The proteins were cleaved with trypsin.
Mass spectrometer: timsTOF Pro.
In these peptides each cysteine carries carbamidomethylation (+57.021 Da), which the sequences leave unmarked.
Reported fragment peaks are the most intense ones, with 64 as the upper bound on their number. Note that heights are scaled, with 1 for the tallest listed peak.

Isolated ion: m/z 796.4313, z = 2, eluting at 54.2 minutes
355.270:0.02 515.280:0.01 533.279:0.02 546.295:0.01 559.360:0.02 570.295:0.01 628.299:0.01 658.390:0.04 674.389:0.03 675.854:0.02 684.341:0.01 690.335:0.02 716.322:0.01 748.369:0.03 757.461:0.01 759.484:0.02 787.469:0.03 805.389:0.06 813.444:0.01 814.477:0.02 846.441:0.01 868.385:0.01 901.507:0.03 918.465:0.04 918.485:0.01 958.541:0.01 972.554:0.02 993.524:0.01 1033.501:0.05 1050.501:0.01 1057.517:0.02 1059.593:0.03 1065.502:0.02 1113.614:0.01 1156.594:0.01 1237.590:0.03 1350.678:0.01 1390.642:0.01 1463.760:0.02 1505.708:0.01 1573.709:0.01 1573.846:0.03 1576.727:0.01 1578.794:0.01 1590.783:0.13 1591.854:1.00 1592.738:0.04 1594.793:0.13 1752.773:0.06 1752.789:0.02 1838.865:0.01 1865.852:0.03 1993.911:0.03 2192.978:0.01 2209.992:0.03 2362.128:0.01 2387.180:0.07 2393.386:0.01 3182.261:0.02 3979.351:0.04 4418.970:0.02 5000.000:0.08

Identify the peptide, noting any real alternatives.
{"KLIGFDIGGGTPSMAK": "very strong"}

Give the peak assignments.
355.270  b3
533.279  y5
559.360  b5
674.389  b6
748.369  y8
759.484  a7
787.469  b7
805.389  y9
901.507  b9
918.465  y10
958.541  b10
1033.501  y11
1059.593  b11
1237.590  y13
1350.678  y14
1463.760  y15
1591.854  parent

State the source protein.
Radical SAM core domain-containing protein (BJG266_LOCUS1921, A0A814EKD4, Adineta steineri), residues 160 to 175; number of other genes with the same peptide: 4.

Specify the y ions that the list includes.
y5, y8, y9, y10, y11, y13, y14 and y15.